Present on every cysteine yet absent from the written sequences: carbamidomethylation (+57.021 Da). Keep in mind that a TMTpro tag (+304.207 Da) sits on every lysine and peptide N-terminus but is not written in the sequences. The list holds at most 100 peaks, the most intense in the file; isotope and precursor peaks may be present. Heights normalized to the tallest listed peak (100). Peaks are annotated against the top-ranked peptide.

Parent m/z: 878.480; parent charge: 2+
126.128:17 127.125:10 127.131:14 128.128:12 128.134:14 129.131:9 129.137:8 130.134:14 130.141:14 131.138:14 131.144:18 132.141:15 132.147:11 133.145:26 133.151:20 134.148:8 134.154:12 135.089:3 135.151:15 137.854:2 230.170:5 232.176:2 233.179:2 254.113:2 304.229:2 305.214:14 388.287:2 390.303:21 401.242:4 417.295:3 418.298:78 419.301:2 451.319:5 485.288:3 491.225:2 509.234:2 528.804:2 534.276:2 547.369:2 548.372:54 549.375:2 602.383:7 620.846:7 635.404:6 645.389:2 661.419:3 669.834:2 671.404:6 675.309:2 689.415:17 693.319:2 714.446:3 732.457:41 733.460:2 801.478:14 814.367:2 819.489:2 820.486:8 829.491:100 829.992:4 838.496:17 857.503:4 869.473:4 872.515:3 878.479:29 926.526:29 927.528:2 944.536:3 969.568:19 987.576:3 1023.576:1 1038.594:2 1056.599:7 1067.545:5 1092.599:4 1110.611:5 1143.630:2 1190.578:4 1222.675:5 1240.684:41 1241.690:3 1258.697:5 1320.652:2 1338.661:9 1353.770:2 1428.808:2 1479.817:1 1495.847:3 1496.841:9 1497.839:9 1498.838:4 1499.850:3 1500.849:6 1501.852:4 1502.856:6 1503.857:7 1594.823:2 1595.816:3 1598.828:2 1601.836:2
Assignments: 451.319 -> y1 | 548.372 -> y2 | 635.404 -> y3 | 732.457 -> y4 | 1067.545 -> y7 | 534.276 -> y7++ | 1338.661 -> y10 | 669.834 -> y10++ | 418.298 -> b1 | 602.383 -> b3 | 689.415 -> b4 | 857.503 -> b6 | 714.446 -> y4-H2O | 801.478 -> y5-H3PO4 | 401.242 -> y5-H3PO4++ | 872.515 -> y6-H3PO4 | 969.568 -> y7-H3PO4 | 485.288 -> y7-H3PO4++ | 1056.599 -> y8-H3PO4 | 528.804 -> y8-H3PO4++ | 1143.630 -> y9-H3PO4 | 1240.684 -> y10-H3PO4 | 1320.652 -> y10-H2O | 620.846 -> y10-H3PO4++ | 671.404 -> b4-H2O | 926.526 -> b7-H3PO4 | 1023.576 -> b8-H3PO4 | 1110.611 -> b9-H3PO4 | 1190.578 -> b9-H2O | 390.303 -> a1 | 661.419 -> a4 | 829.491 -> p-H3PO4++ | 869.473 -> p-H2O++ | 878.479 -> p++ | 305.214 -> cleaved tag | 126.128 -> reporter ion | 127.125 -> reporter ion | 127.131 -> reporter ion | 128.128 -> reporter ion | 128.134 -> reporter ion | 129.131 -> reporter ion | 129.137 -> reporter ion | 130.134 -> reporter ion | 130.141 -> reporter ion | 131.138 -> reporter ion | 131.144 -> reporter ion | 132.141 -> reporter ion | 132.147 -> reporter ion | 133.145 -> reporter ion | 133.151 -> reporter ion | 134.148 -> reporter ion | 134.154 -> reporter ion | 135.151 -> reporter ion | 419.301 -> b1 isotope | 549.375 -> y2 isotope | 733.460 -> y4 isotope | 829.992 -> p-H3PO4++ isotope | 927.528 -> b7-H3PO4 isotope | 1241.690 -> y10-H3PO4 isotope
Proposed peptides:
#1 LPSSPAS(+79.97)PSPK: 0.99
Modified residues: phosphorylation on S7 | Theoretical neutral mass: 1754.9465 Da | Backbone bonds with an ion: 8 of 10 | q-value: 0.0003 | Source protein: Band 4.1-like protein 1 (EPB41L1, Q9H4G0) | Taxon: Homo sapiens | Observed mass: 1754.945 Da | Stretches of unproven order: P2-S3, P5-A6

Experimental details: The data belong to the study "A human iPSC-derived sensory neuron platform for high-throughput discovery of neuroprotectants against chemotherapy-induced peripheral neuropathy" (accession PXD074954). Sample origin: Homo sapiens. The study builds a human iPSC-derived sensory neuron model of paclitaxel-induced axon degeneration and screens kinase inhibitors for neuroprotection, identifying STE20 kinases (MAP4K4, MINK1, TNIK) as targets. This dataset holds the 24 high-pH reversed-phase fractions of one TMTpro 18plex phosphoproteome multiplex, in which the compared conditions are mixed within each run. Sample conditions: run type: fraction series; extract: Fe-NTA phosphopeptide enrichment; fraction: 7. Digestion was done with trypsin. Instrument: Orbitrap Ascend, HCD.